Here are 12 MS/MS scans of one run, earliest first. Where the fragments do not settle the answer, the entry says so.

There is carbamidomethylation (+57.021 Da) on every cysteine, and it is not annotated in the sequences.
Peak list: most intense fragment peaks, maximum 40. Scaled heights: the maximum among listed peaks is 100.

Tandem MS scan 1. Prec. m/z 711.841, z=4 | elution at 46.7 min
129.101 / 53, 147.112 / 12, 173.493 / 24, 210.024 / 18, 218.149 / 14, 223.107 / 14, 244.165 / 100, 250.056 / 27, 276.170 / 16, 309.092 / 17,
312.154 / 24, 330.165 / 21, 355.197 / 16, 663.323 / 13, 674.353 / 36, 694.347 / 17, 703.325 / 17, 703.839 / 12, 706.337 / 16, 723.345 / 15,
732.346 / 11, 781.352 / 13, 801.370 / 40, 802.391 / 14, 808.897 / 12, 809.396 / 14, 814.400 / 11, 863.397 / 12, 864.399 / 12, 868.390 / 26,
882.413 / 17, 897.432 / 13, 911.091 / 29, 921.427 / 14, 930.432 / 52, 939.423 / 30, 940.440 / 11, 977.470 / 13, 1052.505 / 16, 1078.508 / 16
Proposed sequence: ISEIPNRDGHATDEEKLASTSSCAQK
Reliability: 0.90
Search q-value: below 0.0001
From protein: Transforming acidic coiled-coil-containing protein 1 (Tacc1, Q6Y685)
Residues the ladder does not order: S2-E3, P5-H10, A11-D13, E14-K16, T20-Q25
Identified fragments: [(129.101, "y1-H2O"), (801.370, "y22^3"), (939.423, "y9"), (911.091, "y25^3"), (868.390, "y8"), (312.154, "b3-H2O"), (330.165, "b3"), (1052.505, "y10"), (921.427, "y9-H2O"), (781.352, "y7"), (703.839, "b13^2"), (147.112, "y1"), (863.397, "y16^2")]

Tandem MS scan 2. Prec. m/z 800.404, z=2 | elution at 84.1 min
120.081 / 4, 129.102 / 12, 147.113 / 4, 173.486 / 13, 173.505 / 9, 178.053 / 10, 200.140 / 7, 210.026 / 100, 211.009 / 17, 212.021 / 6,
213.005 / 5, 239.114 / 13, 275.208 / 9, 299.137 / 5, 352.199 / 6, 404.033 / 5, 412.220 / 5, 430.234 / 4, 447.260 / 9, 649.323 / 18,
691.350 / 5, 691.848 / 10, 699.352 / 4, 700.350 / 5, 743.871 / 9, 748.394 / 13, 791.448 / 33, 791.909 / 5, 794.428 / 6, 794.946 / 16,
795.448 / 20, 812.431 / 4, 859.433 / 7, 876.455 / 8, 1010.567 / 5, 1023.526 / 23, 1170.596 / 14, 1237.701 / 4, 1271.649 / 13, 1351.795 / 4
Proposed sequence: LSQTFFQVSDGDKK
Reliability: 0.99
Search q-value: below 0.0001
From protein: Dedicator of cytokinesis protein 2 (Dock2, Q8C3J5)
Residues the ladder does not order: S9-D10, G11-D12
Identified fragments: [(1023.526, "y9"), (649.323, "y6"), (1170.596, "y10"), (1271.649, "y11"), (748.394, "y7"), (691.848, "y12-NH3^2"), (275.208, "y2"), (447.260, "y4"), (743.871, "y13^2"), (876.455, "y8"), (859.433, "y8-NH3"), (412.220, "b4-H2O"), (691.350, "y12-H2O^2"), (791.909, "p-NH3^2"), (700.350, "y12^2"), (430.234, "b4"), (120.081, "imm. F"), (147.113, "y1")]

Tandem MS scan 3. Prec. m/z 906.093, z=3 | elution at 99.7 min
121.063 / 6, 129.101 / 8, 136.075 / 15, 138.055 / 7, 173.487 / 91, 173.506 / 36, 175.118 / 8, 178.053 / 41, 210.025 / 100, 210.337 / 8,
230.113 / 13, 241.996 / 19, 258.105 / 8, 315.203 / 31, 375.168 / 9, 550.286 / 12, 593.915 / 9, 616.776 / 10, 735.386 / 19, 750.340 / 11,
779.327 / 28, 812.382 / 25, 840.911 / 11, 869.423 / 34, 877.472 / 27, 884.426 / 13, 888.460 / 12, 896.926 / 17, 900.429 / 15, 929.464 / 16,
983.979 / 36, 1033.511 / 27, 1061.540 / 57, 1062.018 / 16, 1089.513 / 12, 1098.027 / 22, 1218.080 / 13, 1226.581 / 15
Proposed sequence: YTQEEVTQGHSLEDGLGHSSLWSR
Reliability: 0.90
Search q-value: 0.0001
From protein: Sodium/nucleoside cotransporter 2 (Slc28a2, O88627)
Residues the ladder does not order: Y1-T2, Q3-E4, T7-Q8, H10-D14, G15-L16, G17-H18, S19-S23
Identified fragments: [(983.979, "y18^2"), (869.423, "y16^2"), (1033.511, "y19^2"), (1098.027, "y20^2"), (735.386, "y6"), (929.464, "y8"), (136.075, "imm. Y"), (1226.581, "y22^2"), (900.429, "p-NH3^3"), (1218.080, "y22-NH3^2"), (550.286, "y10^2"), (1089.513, "y20-NH3^2"), (750.340, "b6"), (840.911, "y15^2"), (375.168, "b3-H2O"), (175.118, "y1")]

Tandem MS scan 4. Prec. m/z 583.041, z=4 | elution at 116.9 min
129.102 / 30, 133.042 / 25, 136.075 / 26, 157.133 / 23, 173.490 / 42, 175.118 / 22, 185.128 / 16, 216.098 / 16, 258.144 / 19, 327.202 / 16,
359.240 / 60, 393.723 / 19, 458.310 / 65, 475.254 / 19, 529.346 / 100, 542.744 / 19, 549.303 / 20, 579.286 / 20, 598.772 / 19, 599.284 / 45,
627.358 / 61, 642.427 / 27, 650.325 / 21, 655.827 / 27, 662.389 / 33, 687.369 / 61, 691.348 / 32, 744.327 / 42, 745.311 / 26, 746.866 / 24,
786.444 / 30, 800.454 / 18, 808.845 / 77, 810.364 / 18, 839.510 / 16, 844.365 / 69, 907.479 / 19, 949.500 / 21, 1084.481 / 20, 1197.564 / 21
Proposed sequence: VVAYHCQHEAYEEALAVLAR
Reliability: 0.90
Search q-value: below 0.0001
From protein: Vacuolar protein sorting-associated protein 18 homolog (Vps18, Q8R307)
Residues the ladder does not order: V1-E12, L18-A19
Identified fragments: [(529.346, "y5"), (808.845, "b13^2"), (844.365, "b14^2"), (458.310, "y4"), (359.240, "y3"), (744.327, "b12^2"), (642.427, "y6"), (136.075, "imm. Y"), (133.042, "imm. C(cam)"), (175.118, "y1")]

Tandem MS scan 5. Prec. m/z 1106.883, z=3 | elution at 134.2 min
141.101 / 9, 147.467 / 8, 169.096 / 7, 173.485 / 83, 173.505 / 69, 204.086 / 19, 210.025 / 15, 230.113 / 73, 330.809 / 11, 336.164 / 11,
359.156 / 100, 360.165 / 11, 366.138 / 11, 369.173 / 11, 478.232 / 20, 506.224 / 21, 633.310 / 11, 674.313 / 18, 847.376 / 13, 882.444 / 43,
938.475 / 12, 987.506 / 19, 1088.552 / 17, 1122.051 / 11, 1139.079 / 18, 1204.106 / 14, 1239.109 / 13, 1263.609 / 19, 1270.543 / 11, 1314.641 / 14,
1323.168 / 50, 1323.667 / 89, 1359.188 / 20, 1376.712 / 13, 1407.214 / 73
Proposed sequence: TQEFPAPAAETGAETSVALALGTDTQKTEEVR
Reliability: 0.90
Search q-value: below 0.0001
From protein: TBC1 domain family member 10B (Tbc1d10b, Q8BHL3)
Residues the ladder does not order: T1-Q2, P5-A6, P7-A8, A9-E10, G12-A20, G22-K27, T28-R32
Identified fragments: [(359.156, "b3"), (1323.667, "y26^2+i"), (230.113, "b2"), (1407.214, "y28^2"), (1323.168, "y26^2"), (506.224, "b4"), (478.232, "a4"), (1263.609, "y11"), (1139.079, "y22^2"), (674.313, "b6"), (1088.552, "y21^2"), (1314.641, "y26-NH3^2"), (1376.712, "y12"), (1239.109, "y24^2"), (633.310, "y5"), (369.173, "internal PAAE"), (141.101, "internal PA-CO"), (169.096, "internal PA")]

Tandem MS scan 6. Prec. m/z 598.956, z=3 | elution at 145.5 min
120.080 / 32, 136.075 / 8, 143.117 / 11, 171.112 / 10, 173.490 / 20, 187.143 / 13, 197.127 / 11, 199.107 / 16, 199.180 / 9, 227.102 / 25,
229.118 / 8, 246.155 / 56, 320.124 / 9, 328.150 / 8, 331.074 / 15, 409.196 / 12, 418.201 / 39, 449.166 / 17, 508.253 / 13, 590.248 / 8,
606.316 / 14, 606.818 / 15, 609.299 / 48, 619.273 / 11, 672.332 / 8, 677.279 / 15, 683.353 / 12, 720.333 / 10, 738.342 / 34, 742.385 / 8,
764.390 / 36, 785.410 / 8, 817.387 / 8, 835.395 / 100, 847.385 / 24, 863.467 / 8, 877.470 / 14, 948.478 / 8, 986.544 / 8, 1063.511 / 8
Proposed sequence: VAFGEDIDLPETFDAR
Reliability: 0.99
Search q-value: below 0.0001
From protein: Cathepsin B (Ctsb, P10605)
Residues the ladder does not order: V1-A2, F3-D6, F13-D14, A15-R16
Identified fragments: [(835.395, "y7"), (246.155, "y2"), (609.299, "y5"), (418.201, "y7^2"), (738.342, "y6"), (120.080, "imm. F"), (227.102, "internal PE"), (847.385, "b8"), (449.166, "internal FGED"), (199.107, "internal PE-CO"), (508.253, "y4"), (409.196, "y7-H2O^2"), (143.117, "a2"), (619.273, "b6"), (171.112, "b2"), (720.333, "y6-H2O"), (1063.511, "y9"), (590.248, "internal PETFD"), (229.118, "internal DI"), (328.150, "internal PET"), (817.387, "y7-H2O"), (948.478, "y8")]

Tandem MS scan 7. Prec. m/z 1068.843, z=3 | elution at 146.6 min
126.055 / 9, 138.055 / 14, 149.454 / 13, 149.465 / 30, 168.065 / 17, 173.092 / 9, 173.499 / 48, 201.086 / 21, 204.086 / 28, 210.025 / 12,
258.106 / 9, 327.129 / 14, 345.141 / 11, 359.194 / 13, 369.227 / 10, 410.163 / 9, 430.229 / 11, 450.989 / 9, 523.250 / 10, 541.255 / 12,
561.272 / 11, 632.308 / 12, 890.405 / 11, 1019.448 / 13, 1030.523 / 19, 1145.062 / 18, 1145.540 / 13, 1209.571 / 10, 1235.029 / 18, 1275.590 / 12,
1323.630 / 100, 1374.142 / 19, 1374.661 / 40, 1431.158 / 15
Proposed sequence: AEGSITPMETEGLLRDQMLLEEEAGGGQSR
Reliability: 0.90
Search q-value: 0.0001
From protein: Apolipoprotein B receptor (Apobr, Q8VBT6)
Residues the ladder does not order: A1-E2, P7-M8, T10-L20, G25-R30
Identified fragments: [(1323.630, "y24^2"), (201.086, "b2"), (1374.142, "y25^2"), (1145.062, "y21^2"), (327.129, "b4-H2O"), (1019.448, "y10"), (359.194, "internal GSIT"), (632.308, "y7"), (541.255, "b6-H2O"), (890.405, "y9"), (345.141, "b4"), (561.272, "y6"), (1209.571, "y22^2"), (258.106, "b3"), (173.092, "a2")]

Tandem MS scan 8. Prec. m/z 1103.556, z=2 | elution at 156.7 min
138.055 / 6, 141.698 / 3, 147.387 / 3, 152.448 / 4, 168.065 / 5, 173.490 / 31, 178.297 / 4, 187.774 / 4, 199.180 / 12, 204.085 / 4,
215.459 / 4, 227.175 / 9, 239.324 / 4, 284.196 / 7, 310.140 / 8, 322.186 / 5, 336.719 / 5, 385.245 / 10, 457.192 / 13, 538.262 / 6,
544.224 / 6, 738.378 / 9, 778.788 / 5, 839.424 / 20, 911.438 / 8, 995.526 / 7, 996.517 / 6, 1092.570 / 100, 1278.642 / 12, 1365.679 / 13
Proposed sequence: LLGTPTEESWPGVTSISEFR
Reliability: 0.99
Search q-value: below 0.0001
From protein: Cyclin-dependent kinase 18 (Cdk18, Q04899)
Residues the ladder does not order: P5-E8, G12-V13, S15-I16, S17-E18, F19-R20
Identified fragments: [(1092.570, "y10"), (839.424, "y7"), (1365.679, "y12"), (457.192, "internal PTEE"), (1278.642, "y11"), (199.180, "a2"), (385.245, "b4"), (227.175, "b2"), (738.378, "y6"), (911.438, "y16^2"), (995.526, "y9"), (284.196, "b3"), (538.262, "y4"), (544.224, "internal PTEES"), (322.186, "y2")]

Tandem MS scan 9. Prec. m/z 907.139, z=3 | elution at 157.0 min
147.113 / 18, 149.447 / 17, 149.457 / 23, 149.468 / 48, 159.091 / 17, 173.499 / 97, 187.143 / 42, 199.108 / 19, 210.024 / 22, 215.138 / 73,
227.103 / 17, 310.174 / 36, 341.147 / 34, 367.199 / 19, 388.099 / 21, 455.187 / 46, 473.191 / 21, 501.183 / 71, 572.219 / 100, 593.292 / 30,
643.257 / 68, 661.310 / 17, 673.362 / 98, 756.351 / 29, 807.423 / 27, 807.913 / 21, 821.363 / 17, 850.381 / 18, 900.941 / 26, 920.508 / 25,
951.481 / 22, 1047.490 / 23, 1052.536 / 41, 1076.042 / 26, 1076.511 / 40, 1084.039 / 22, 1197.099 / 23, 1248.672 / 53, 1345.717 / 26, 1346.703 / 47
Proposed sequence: TLLPEPTPAPQDNPPVTADGWVIYK
Reliability: 0.90
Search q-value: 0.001
From protein: Macrophage mannose receptor 1 (Mrc1, Q61830)
Residues the ladder does not order: T1-L2, L3-A9, P10-N13, P15-V16, A18-I23
Identified fragments: [(673.362, "y12^2"), (215.138, "b2"), (1248.672, "y11"), (455.187, "internal PQDN"), (187.143, "a2"), (1052.536, "y9"), (310.174, "y2"), (341.147, "internal PQD"), (593.292, "internal PEPTPA"), (1345.717, "y12"), (920.508, "b9"), (951.481, "y8"), (367.199, "internal PTPA"), (147.113, "y1"), (159.091, "imm. W")]

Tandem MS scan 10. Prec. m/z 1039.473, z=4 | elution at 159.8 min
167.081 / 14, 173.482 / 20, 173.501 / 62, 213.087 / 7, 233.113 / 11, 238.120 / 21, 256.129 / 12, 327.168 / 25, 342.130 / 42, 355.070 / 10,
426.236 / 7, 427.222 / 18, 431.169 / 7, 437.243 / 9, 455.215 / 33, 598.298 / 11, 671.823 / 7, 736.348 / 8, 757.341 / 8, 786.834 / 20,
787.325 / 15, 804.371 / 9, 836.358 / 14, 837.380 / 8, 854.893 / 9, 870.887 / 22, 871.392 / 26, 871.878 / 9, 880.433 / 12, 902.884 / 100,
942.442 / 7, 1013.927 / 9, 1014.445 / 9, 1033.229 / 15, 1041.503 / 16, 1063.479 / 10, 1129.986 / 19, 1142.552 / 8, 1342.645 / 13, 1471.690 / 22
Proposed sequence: LGLGIDEDEVTAEEPSAAVPDEIPPLEGDEDASRM[Oxidation]EEVD
Reliability: 0.60
Identified fragments: [(902.884, "y16^2"), (342.130, "internal PDE"), (455.215, "internal PDEI"), (871.392, "y16-CH4SO^2+i"), (327.168, "internal PSAA"), (1471.690, "b14"), (870.887, "y16-CH4SO^2"), (238.120, "internal PSA-H2O"), (1129.986, "y20^2"), (1041.503, "b10"), (1342.645, "b13"), (256.129, "internal PSA"), (233.113, "y2"), (437.243, "internal EIPP"), (1142.552, "b11"), (426.236, "internal PSAAV"), (942.442, "b9")]

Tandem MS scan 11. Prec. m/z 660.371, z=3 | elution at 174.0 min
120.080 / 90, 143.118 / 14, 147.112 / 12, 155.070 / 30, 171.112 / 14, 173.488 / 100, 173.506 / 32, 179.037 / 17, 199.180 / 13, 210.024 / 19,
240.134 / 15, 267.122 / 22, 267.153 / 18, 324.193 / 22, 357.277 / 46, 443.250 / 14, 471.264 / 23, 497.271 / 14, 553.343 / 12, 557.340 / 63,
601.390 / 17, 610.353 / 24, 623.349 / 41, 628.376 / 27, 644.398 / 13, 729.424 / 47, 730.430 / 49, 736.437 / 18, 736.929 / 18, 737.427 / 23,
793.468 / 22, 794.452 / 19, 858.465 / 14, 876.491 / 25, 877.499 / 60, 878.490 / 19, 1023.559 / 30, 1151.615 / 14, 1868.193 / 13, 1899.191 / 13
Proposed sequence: AVSVTALSVQFFTAPTLAR
Reliability: 0.90
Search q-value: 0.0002
From protein: E3 ubiquitin-protein ligase UBR2 (Ubr2, Q6WKZ8)
Residues the ladder does not order: A1-V2, S3-V9, F12-T13, P15-R19
Identified fragments: [(120.080, "imm. F"), (557.340, "y5"), (1023.559, "y9"), (628.376, "y6"), (876.491, "y8"), (240.134, "b3-H2O"), (143.118, "a2"), (1151.615, "y10"), (171.112, "b2")]

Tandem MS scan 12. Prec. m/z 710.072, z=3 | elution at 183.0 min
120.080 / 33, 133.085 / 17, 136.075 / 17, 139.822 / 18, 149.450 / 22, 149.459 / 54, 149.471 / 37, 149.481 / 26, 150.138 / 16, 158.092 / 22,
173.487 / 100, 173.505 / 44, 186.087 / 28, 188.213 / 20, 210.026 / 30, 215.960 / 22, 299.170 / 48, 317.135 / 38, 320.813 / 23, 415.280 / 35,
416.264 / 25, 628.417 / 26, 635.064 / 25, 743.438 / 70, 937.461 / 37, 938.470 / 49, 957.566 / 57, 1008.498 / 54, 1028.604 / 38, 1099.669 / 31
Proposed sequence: NAIATTTALATAATLDVLIQR
Reliability: 0.90
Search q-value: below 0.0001
From protein: Polyamine deacetylase HDAC10 (Hdac10, Q6P3E7)
Residues the ladder does not order: N1-A2, A4-A12, T14-L15, V17-L18, I19-R21
Identified fragments: [(743.438, "y6"), (957.566, "y8"), (299.170, "b3"), (1028.604, "y9"), (186.087, "b2"), (628.417, "y5"), (416.264, "y3"), (158.092, "a2")]

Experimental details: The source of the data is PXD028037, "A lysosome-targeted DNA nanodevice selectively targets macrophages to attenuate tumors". The sample under study is from Mus musculus. The study asks why tumor-associated macrophages cross-present antigens poorly, linking this to hyperactive lysosomal cysteine protease activity, and tests a lysosome-targeted DNA nanodevice (E64-DNA) that inhibits these proteases in mouse tumor models. Proteomics compared whole-cell lysates of M1 and M2 bone marrow-derived macrophages and sorted M1-like and M2-like tumor-associated macrophages. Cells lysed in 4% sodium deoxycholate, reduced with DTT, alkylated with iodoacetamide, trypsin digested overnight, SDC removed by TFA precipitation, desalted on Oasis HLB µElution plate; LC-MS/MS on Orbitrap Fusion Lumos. The peptides come from proteins digested with trypsin. Instrument: Orbitrap Fusion Lumos; fragmentation: HCD.